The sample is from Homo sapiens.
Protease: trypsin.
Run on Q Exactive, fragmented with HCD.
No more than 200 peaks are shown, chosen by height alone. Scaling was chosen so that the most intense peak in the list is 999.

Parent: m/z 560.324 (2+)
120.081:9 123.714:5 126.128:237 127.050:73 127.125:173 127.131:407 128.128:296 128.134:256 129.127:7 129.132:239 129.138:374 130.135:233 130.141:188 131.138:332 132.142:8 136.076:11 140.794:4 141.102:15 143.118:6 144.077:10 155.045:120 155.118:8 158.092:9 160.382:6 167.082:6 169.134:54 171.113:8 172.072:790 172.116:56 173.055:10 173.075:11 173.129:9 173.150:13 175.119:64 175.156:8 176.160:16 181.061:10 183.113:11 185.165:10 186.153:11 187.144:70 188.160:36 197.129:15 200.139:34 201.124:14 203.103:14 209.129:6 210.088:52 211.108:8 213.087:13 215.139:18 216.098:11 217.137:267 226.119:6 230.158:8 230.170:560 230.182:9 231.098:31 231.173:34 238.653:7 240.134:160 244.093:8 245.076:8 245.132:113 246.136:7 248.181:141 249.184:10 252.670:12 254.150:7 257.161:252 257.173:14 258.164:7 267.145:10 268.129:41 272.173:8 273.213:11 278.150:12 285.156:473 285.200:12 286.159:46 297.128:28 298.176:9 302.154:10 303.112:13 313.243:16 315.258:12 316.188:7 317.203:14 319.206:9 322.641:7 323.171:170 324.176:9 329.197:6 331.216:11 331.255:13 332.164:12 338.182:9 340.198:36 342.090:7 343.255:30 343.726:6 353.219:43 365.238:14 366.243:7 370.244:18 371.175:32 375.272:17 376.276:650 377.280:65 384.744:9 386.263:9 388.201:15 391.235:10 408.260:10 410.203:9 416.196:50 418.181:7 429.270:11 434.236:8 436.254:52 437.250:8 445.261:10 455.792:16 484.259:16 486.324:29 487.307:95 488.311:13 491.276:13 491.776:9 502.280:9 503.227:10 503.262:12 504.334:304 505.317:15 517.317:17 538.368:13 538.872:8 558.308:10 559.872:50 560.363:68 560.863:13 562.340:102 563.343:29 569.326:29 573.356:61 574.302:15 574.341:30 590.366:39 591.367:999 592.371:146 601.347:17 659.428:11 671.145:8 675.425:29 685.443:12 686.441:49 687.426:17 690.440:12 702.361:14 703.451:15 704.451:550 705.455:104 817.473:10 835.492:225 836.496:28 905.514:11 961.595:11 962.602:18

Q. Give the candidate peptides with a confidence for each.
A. GNIMLSQK[+229.1629], almost certain

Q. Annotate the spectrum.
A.
- 591.367: y3
- 172.072: b2
- 376.276: y1
- 230.170: cleaved tag
- 704.451: y4
- 285.156: b3
- 127.131: reporter
- 129.138: reporter
- 131.138: reporter
- 504.334: y2
- 128.128: reporter
- 217.137: int. IM-CO
- 128.134: reporter
- 257.161: a3
- 129.132: reporter
- 126.128: reporter
- 130.135: reporter
- 835.492: y5
- 130.141: reporter
- 127.125: reporter
- 592.371: y3 isotope
- 155.045: b2-NH3
- 245.132: int. IM
- 705.455: y4 isotope
- 487.307: y2-NH3
- 377.280: y1 isotope
- 573.356: y3-H2O
- 416.196: b4
- 686.441: y4-H2O
- 286.159: b3 isotope
- 268.129: b3-NH3
- 231.173: cleaved tag isotope
- 574.341: y3-NH3
- 486.324: y2-H2O
- 836.496: y5 isotope
- 687.426: y4-NH3
- 388.201: a4
- 201.124: int. LS
- 488.311: y2-NH3 isotope
- 332.164: int. MLS
- 173.075: b2 isotope
- 216.098: int. SQ
- 183.113: int. LS-H2O
- 817.473: y5-H2O
- 144.077: a2
- 267.145: b3-H2O
- 173.129: int. LS-CO
- 132.142: reporter isotope
- 129.127: reporter
- 258.164: a3 isotope
- 246.136: int. IM isotope
- 343.726: y4-H2O++

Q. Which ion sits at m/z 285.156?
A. mz=285.156; ion=b3; description=the first 3 residues (GNI), charge 1+

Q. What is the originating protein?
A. Peroxisomal multifunctional enzyme type 2 (HSD17B4, P51659), residues 718 to 725.